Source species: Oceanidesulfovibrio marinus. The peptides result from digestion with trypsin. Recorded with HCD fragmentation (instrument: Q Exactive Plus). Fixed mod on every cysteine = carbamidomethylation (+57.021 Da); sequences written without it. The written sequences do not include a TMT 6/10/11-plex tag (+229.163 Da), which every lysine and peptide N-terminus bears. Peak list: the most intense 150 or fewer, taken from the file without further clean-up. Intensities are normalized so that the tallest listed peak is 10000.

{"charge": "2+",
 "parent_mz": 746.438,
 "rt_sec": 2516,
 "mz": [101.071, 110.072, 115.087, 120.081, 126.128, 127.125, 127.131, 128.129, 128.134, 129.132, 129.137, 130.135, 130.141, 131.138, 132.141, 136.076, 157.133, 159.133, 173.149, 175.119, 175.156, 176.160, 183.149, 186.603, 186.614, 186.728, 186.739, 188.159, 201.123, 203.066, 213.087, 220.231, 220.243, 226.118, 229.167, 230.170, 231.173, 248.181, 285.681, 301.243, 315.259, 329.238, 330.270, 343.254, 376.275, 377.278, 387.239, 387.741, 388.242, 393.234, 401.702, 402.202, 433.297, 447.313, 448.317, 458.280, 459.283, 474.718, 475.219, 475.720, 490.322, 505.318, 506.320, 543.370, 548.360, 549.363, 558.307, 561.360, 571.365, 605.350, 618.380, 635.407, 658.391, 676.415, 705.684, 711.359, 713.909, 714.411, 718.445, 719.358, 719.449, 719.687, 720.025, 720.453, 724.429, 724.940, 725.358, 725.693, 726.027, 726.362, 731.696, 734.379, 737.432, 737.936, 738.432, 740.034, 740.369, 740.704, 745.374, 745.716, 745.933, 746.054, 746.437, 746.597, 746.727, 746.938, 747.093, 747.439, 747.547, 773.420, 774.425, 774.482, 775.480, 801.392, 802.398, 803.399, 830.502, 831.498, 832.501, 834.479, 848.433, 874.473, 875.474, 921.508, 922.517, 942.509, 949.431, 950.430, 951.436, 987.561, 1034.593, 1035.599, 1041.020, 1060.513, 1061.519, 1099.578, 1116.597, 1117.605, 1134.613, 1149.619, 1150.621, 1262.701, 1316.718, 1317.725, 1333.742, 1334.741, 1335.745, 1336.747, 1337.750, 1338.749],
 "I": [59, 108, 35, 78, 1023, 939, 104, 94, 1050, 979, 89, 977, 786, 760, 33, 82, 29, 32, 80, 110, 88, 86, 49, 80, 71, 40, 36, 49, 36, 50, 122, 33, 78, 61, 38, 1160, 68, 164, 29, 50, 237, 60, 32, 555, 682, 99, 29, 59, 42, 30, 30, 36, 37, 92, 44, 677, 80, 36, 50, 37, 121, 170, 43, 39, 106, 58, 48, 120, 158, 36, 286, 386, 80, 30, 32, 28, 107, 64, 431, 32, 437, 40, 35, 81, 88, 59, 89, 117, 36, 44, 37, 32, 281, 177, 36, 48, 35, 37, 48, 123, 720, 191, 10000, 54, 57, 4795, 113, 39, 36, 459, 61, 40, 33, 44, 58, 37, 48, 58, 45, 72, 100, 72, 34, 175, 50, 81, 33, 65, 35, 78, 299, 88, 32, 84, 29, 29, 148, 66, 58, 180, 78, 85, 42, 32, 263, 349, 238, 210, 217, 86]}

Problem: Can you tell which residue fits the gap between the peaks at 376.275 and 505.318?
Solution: The gap comes to 129.043. The residue that fits is glutamate (E), residue mass 129.043.

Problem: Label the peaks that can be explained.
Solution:
tag reporter: 126.128
tag reporter: 127.125
tag reporter: 127.131
tag reporter: 128.129
tag reporter: 128.134
tag reporter: 129.132
tag reporter: 129.137
tag reporter: 130.135
tag reporter: 130.141
tag reporter: 131.138
tag reporter iso1: 132.141
cleaved tag: 230.170
cleaved tag iso1: 231.173
a1: 315.259
b1: 343.254
y1: 376.275
y1 iso1: 377.278
b2: 458.280
b2 iso1: 459.283
y2: 505.318
y2 iso1: 506.320
a3: 543.370
b3: 571.365
b4: 658.391
y4: 719.449
y4 iso1: 720.453
precursor-H2O++: 737.432
precursor-H2O++ iso1: 737.936
precursor-H2O++ iso2: 738.432
precursor++: 746.437
precursor++ iso1: 746.938
precursor++ iso2: 747.439
b5: 773.420
b5 iso1: 774.425
y5: 834.479
b6: 874.473
b6 iso1: 875.474
y6: 921.508
y6 iso1: 922.517
b7: 987.561
y7: 1034.593
y7 iso1: 1035.599
b8: 1116.597
b8 iso1: 1117.605
y8: 1149.619
y8 iso1: 1150.621

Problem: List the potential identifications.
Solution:
  LDLSDTLEK (99%)